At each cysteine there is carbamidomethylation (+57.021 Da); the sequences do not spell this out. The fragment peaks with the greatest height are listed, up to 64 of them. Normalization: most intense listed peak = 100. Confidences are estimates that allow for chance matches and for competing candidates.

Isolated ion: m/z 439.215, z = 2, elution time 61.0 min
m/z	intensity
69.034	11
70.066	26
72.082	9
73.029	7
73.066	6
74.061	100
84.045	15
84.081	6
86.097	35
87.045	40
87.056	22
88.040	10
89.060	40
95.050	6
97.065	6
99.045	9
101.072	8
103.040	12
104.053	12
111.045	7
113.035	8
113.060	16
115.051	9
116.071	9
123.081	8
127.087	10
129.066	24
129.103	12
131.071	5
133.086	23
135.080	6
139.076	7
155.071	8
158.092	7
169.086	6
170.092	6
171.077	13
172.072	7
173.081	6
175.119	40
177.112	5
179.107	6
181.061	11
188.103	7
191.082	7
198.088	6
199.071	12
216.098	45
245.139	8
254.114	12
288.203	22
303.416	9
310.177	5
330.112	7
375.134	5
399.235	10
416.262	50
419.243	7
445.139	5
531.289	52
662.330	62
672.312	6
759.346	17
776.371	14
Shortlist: {"TNMDQIR": "99%"}
Mods: none
Monoisotopic mass: 876.4124 Da
Bond coverage: 6 of 6
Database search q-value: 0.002
Source protein: Uncharacterized protein (NITINOP_2473, A0A0S4KTS7)
Position in protein: 113-119
Protein's organism: Candidatus Nitrospira
Observed mass: 876.415 Da
Order not shown by the fragments: none
Ions assigned:
- 74.061: a1
- 84.045: imm. Q-17
- 86.097: imm. L/I
- 87.056: imm. N
- 88.040: imm. D
- 101.072: imm. Q
- 104.053: imm. M
- 158.092: y1-17
- 175.119: y1
- 188.103: a2
- 198.088: b2-18
- 199.071: b2-17
- 216.098: b2
- 288.203: y2
- 330.112: b3-17
- 375.134: internal MDQ
- 399.235: y3-17
- 416.262: y3
- 445.139: b4-17
- 531.289: y4
- 662.330: y5
- 759.346: y6-17
- 776.371: y6

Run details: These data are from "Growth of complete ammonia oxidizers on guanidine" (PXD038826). Sampled organism(s): Candidatus Nitrospira inopinata. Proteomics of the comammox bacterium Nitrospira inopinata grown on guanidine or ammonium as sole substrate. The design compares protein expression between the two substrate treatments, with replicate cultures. The proteins were cleaved with trypsin. Acquisition details: instrument Q Exactive HF, fragmentation HCD.